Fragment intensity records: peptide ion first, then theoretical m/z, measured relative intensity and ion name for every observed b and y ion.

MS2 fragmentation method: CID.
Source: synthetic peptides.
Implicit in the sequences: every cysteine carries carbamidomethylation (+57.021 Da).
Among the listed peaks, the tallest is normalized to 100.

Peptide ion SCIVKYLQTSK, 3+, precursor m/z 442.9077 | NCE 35
{147.113, 1}[y1+]  {168.100, 1}[y3++]  {232.129, 1}[y4++]  {234.145, 1}[y2+]  {248.070, 14}[b2+]  {288.671, 1}[y5++]
{294.662, 1}[b5++]  {335.193, 3}[y3+]  {361.154, 5}[b3+]  {370.203, 2}[y6++]  {376.194, 1}[b6++]  {432.736, 4}[b7++]
{434.250, 11}[y7++]  {460.222, 3}[b4+]  {463.251, 7}[y4+]  {483.785, 29}[y8++]  {496.765, 1}[b8++]  {540.327, 100}[y9++]
{547.289, 1}[b9++]  {576.335, 2}[y5+]  {588.317, 1}[b5+]  {590.805, 1}[b10++]  {620.342, 5}[y10++]  {739.398, 4}[y6+]
{751.381, 2}[b6+]  {864.465, 1}[b7+]  {867.493, 1}[y7+]  {966.562, 1}[y8+]  {992.523, 1}[b8+]

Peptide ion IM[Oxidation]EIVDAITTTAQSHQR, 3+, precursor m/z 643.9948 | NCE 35
{220.622, 1}[y3++]  {261.127, 7}[b2+]  {264.138, 1}[y4++]  {303.178, 2}[y2+]  {328.167, 1}[y5++]  {390.169, 8}[b3+]
{414.210, 1}[y7++]  {440.236, 2}[y3+]  {464.733, 1}[y8++]  {503.253, 5}[b4+]  {515.257, 3}[y9++]  {527.268, 3}[y4+]
{571.799, 2}[y10++]  {602.322, 1}[b5+]  {607.318, 5}[y11++]  {655.327, 3}[y5+]  {664.831, 8}[y12++]  {714.365, 28}[y13++]
{717.349, 2}[b6+]  {726.364, 4}[y6+]  {770.908, 20}[y14++]  {788.386, 2}[b7+]  {814.403, 1}[b15++]  {827.412, 7}[y7+]
{835.429, 100}[y15++]  {878.433, 1}[b16++]  {901.470, 1}[b8+]  {908.947, 12}[y16++]  {928.460, 2}[y8+]  {1002.518, 1}[b9+]
{1029.507, 3}[y9+]  {1103.565, 1}[b10+]  {1142.591, 1}[y10+]  {1204.613, 1}[b11+]  {1213.628, 1}[y11+]  {1328.655, 1}[y12+]
{1403.709, 1}[b13+]  {1427.724, 1}[y13+]

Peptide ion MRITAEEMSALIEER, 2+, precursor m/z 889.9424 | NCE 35
{288.149, 13}[b2+]  {304.162, 50}[y2+]  {401.233, 5}[b3+]  {409.224, 2}[y7++]  {416.205, 5}[b7++]  {433.204, 10}[y3+]
{474.745, 8}[y8++]  {481.725, 2}[b8++]  {502.281, 5}[b4+]  {539.266, 3}[y9++]  {546.288, 14}[y4+]  {560.760, 6}[b10++]
{573.318, 13}[b5+]  {617.302, 5}[b11++]  {639.306, 3}[y11++]  {659.372, 16}[y5+]  {689.830, 3}[y12++]  {702.360, 49}[b6+]
{730.409, 18}[y6+]  {738.365, 3}[b13++]  {746.372, 3}[y13++]  {802.887, 5}[b14++]  {817.441, 37}[y7+]  {824.422, 15}[y14++]
{831.403, 48}[b7+]  {948.482, 67}[y8+]  {962.443, 11}[b8+]  {1049.475, 7}[b9+]  {1077.525, 70}[y9+]  {1120.513, 23}[b10+]
{1206.567, 40}[y10+]  {1233.597, 37}[b11+]  {1277.604, 33}[y11+]  {1346.681, 33}[b12+]  {1378.652, 32}[y12+]  {1475.723, 100}[b13+]
{1491.736, 40}[y13+]  {1604.766, 41}[b14+]  {1647.837, 1}[y14+]

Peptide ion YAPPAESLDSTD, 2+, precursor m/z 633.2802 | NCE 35
{235.092, 22}[y2+]  {235.108, 22}[b2+]  {322.124, 14}[y3+]  {332.160, 4}[b3+]  {429.213, 8}[b4+]  {437.151, 46}[y4+]
{500.250, 47}[b5+]  {550.235, 27}[y5+]  {629.293, 1}[b6+]  {637.268, 4}[y6+]  {716.325, 27}[b7+]  {766.310, 52}[y7+]
{829.409, 100}[b8+]  {837.347, 8}[y8+]  {934.400, 7}[y9+]  {944.436, 42}[b9+]  {1031.453, 37}[y10+]  {1031.468, 37}[b10+]
{1132.516, 19}[b11+]

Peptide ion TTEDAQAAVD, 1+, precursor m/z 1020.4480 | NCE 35
{375.187, 1}[y4+]  {447.172, 1}[b4+]  {503.246, 2}[y5+]  {518.209, 3}[b5+]  {574.283, 2}[y6+]  {646.268, 11}[b6+]
{689.310, 1}[y7+]  {717.305, 16}[b7+]  {788.342, 39}[b8+]  {818.353, 1}[y8+]  {887.411, 100}[b9+]

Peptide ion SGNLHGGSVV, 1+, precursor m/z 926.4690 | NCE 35
{304.187, 1}[y3+]  {361.208, 1}[y4+]  {372.188, 1}[b4+]  {418.230, 1}[y5+]  {509.247, 38}[b5+]  {555.289, 32}[y6+]
{566.268, 16}[b6+]  {623.290, 20}[b7+]  {668.373, 7}[y7+]  {710.322, 44}[b8+]  {782.416, 5}[y8+]  {809.390, 100}[b9+]
{839.437, 1}[y9+]

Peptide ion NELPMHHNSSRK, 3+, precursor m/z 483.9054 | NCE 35
{147.113, 1}[y1+]  {152.111, 1}[y2++]  {244.093, 20}[b2+]  {296.164, 2}[y5++]  {303.214, 1}[y2+]  {357.177, 18}[b3+]
{361.668, 3}[b6++]  {390.246, 3}[y3+]  {454.230, 3}[b4+]  {477.278, 21}[y4+]  {530.735, 4}[b9++]  {547.270, 100}[y9++]
{585.270, 3}[b5+]  {591.321, 5}[y5+]  {603.812, 99}[y10++]  {668.333, 8}[y11++]  {722.329, 1}[b6+]  {859.388, 1}[b7+]

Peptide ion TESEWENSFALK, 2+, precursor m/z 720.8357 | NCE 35
{231.098, 9}[b2+]  {260.197, 2}[y2+]  {318.130, 4}[b3+]  {331.234, 6}[y3+]  {340.192, 1}[y6++]  {447.172, 13}[b4+]
{478.302, 7}[y4+]  {497.753, 5}[y8++]  {562.275, 1}[y9++]  {565.334, 8}[y5+]  {605.791, 14}[y10++]  {633.251, 10}[b5+]
{670.312, 3}[y11++]  {679.377, 23}[y6+]  {762.294, 5}[b6+]  {808.420, 44}[y7+]  {876.337, 2}[b7+]  {963.369, 3}[b8+]
{994.499, 100}[y8+]  {1110.438, 4}[b9+]  {1123.542, 9}[y9+]  {1181.475, 3}[b10+]  {1210.574, 50}[y10+]  {1294.559, 10}[b11+]

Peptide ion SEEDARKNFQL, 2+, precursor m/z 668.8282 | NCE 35
{217.082, 25}[b2+]  {260.160, 7}[y2+]  {325.187, 1}[y5++]  {346.124, 8}[b3+]  {403.238, 1}[y6++]  {407.229, 7}[y3+]
{438.756, 44}[y7++]  {461.151, 15}[b4+]  {465.717, 8}[b8++]  {496.270, 33}[y8++]  {521.272, 18}[y4+]  {532.189, 3}[b5+]
{539.252, 19}[b9++]  {560.791, 100}[y9++]  {603.281, 82}[b10++]  {625.312, 13}[y10++]  {649.367, 16}[y5+]  {688.290, 28}[b6+]
{805.468, 13}[y6+]  {816.385, 39}[b7+]  {876.505, 43}[y7+]  {930.428, 30}[b8+]  {991.532, 16}[y8+]  {1077.496, 39}[b9+]
{1120.575, 13}[y9+]  {1205.555, 1}[b10+]

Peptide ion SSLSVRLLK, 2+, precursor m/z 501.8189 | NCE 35
{147.113, 8}[y1+]  {175.071, 9}[b2+]  {260.197, 10}[y2+]  {265.195, 1}[y4++]  {288.155, 4}[b3+]  {314.729, 1}[y5++]
{315.682, 3}[b6++]  {358.245, 13}[y6++]  {372.224, 5}[b7++]  {373.281, 10}[y3+]  {375.187, 6}[b4+]  {414.787, 100}[y7++]
{428.766, 6}[b8++]  {458.303, 25}[y8++]  {474.256, 21}[b5+]  {529.382, 21}[y4+]  {628.450, 30}[y5+]  {630.357, 15}[b6+]
{715.482, 92}[y6+]  {743.441, 32}[b7+]  {828.567, 33}[y7+]  {856.525, 86}[b8+]  {915.599, 1}[y8+]

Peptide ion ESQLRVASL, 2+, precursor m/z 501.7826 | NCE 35
{217.082, 3}[b2+]  {219.134, 100}[y2+]  {273.174, 1}[y5++]  {290.171, 15}[y3+]  {307.666, 1}[b5++]  {329.716, 1}[y6++]
{345.140, 6}[b3+]  {357.201, 1}[b6++]  {389.239, 20}[y4+]  {392.719, 5}[b7++]  {393.745, 13}[y7++]  {436.235, 30}[b8++]
{437.261, 33}[y8++]  {458.225, 8}[b4+]  {545.341, 58}[y5+]  {614.326, 18}[b5+]  {658.425, 18}[y6+]  {713.394, 16}[b6+]
{784.431, 65}[b7+]  {786.483, 16}[y7+]  {871.463, 11}[b8+]  {873.515, 3}[y8+]

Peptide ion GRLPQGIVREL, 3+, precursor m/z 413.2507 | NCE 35
{132.102, 1}[y1+]  {164.111, 1}[b3++]  {209.126, 1}[y3++]  {212.637, 1}[b4++]  {214.130, 1}[b2+]  {258.661, 9}[y4++]
{261.145, 1}[y2+]  {276.666, 42}[b5++]  {305.177, 8}[b6++]  {315.203, 21}[y5++]  {327.214, 6}[b3+]  {343.713, 14}[y6++]
{361.719, 87}[b7++]  {417.246, 3}[y3+]  {424.267, 1}[b4+]  {456.269, 2}[y8++]  {489.304, 3}[b9++]  {512.811, 1}[y9++]
{516.314, 100}[y4+]  {552.325, 15}[b5+]  {553.825, 13}[b10++]  {590.862, 1}[y10++]  {609.347, 8}[b6+]  {629.398, 6}[y5+]
{686.420, 31}[y6+]  {722.431, 3}[b7+]  {814.478, 1}[y7+]  {977.600, 1}[b9+]

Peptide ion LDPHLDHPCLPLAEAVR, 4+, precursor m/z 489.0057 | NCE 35
{173.116, 2}[y3++]  {175.119, 8}[y1+]  {229.118, 5}[b2+]  {232.119, 1}[b4++]  {237.637, 3}[y4++]  {273.156, 14}[y5++]
{274.187, 11}[y2+]  {276.805, 1}[b7+++]  {309.156, 1}[b8+++]  {326.171, 1}[b3+]  {329.698, 1}[y6++]  {345.224, 32}[y3+]
{346.174, 6}[b6++]  {362.499, 1}[b9+++]  {378.224, 1}[y7++]  {400.194, 3}[b10+++]  {421.561, 1}[y11+++]  {432.545, 30}[b11+++]
{459.903, 2}[y12+++]  {463.230, 3}[b4+]  {470.240, 16}[b12+++]  {474.267, 40}[y4+]  {497.598, 1}[y13+++]  {514.781, 1}[y9++]
{536.933, 16}[b14+++]  {543.245, 2}[b9++]  {543.284, 2}[y14+++]  {545.304, 27}[y5+]  {560.612, 8}[b15+++]  {575.635, 16}[y15+++]
{599.787, 40}[b10++]  {648.314, 28}[b11++]  {658.388, 1}[y6+]  {689.351, 1}[y12++]  {691.341, 3}[b6+]  {704.856, 100}[b12++]
{740.374, 49}[b13++]  {755.441, 1}[y7+]  {804.896, 10}[b14++]  {814.422, 1}[y14++]  {828.400, 1}[b7+]  {868.525, 1}[y8+]
{920.462, 1}[y16++]  {925.453, 1}[b8+]  {1198.567, 1}[b10+]